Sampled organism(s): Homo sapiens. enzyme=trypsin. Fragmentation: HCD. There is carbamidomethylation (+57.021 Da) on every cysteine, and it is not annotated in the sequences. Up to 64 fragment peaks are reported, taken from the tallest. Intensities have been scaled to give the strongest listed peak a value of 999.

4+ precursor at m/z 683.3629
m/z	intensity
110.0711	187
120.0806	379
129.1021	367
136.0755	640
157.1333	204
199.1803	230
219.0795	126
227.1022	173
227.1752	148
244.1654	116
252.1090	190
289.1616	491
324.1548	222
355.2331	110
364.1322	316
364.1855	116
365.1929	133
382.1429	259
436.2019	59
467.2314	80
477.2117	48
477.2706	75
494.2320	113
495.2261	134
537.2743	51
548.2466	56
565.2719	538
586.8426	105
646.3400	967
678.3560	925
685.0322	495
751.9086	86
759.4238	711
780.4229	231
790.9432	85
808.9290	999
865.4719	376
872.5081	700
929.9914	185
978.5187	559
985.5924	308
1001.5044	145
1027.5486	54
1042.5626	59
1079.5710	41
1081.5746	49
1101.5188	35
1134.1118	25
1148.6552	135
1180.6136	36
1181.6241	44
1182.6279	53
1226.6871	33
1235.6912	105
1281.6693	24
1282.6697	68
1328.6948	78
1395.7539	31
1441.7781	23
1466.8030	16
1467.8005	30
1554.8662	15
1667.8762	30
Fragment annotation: y2 (289.1616), y10^2 (586.8426), y13^2 (751.9086), y14^2 (780.4229), y15^2 (808.9290), y16^2 (865.4719), y17^2 (929.9914), y18^2 (978.5187), y19^3 (685.0322), b2 (252.1090), b3 (365.1929), b4 (494.2320), b5 (565.2719), b6 (678.3560), b9 (1001.5044), y9-NH3 (1042.5626), y11-NH3 (1226.6871), b4-NH3 (477.2117), b5-NH3 (548.2466), a5 (537.2743), int PE (227.1022), int PPE (324.1548), H immonium (110.0711)
Sequences that fit:
  NHLEALPPEIGGCVALSVLSLRDNR [99%]
Elemental formula: C117H196N36O37S
Calculated monoisotopic mass: 2729.4283 Da
Explained intensity: 48%
Cleavages seen: 13 of 24
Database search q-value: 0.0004
Protein match: Protein scribble homolog (SCRIB, Q14160)
Protein's organism: Homo sapiens
Measured neutral mass: 2729.422 Da
Order not fixed by the main ion series: N1-H2, C13-A15, L16-D23, N24-R25